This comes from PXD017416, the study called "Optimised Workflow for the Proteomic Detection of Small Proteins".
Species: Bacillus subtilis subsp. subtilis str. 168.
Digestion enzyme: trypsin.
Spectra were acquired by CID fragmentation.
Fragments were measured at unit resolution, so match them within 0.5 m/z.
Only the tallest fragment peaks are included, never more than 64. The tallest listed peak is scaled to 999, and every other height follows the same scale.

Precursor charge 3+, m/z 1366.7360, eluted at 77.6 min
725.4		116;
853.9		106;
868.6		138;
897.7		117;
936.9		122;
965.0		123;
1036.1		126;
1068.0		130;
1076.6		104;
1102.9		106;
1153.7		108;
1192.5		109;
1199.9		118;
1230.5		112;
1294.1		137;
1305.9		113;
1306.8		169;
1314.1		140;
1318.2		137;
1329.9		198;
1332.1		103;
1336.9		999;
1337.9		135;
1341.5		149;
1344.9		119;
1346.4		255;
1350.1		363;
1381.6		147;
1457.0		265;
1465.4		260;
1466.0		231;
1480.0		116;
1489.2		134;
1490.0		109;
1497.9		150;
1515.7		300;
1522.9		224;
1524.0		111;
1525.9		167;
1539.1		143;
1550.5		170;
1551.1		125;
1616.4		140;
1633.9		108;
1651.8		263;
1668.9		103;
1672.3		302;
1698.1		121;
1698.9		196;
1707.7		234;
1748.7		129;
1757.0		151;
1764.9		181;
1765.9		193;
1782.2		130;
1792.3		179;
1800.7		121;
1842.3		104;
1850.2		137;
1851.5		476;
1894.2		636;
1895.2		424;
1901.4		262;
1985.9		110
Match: ALIVTADAN(deam)EAVALSARNIPGVTVVEAN(deam)GINVLDVVNHEK - 0.50; alternatively ALIVTADANEAVALSARN(deam)IPGVTVVEAN(deam)GINVLDVVNHEK - 0.20; alternatively ALIVTADANEAVALSARNIPGVTVVEANGIN(deam)VLDVVNHEK via the M+1 peak - 0.05; alternatively ALIVTADAN(deam)EAVALSARNIPGVTVVEANGIN(deam)VLDVVNHEK - 0.05
From protein: Large ribosomal subunit protein uL4 (rplD, P42921) | Residues: 152-191 | Species: Bacillus subtilis
Fragment matches, assuming the first: y6+ (725.4); y12+ (1336.9); y14+ (1522.9); y15+ (1651.8); y17+ (1850.2); y21++ (1102.9); y25++ (1329.9); y28++ (1465.4); y30++ (1550.5); y32++ (1672.3); y36++ (1851.5); y37++ (1901.4); b18+ (1782.2); y15-H2O+ (1633.9); y12+ isotope (1337.9)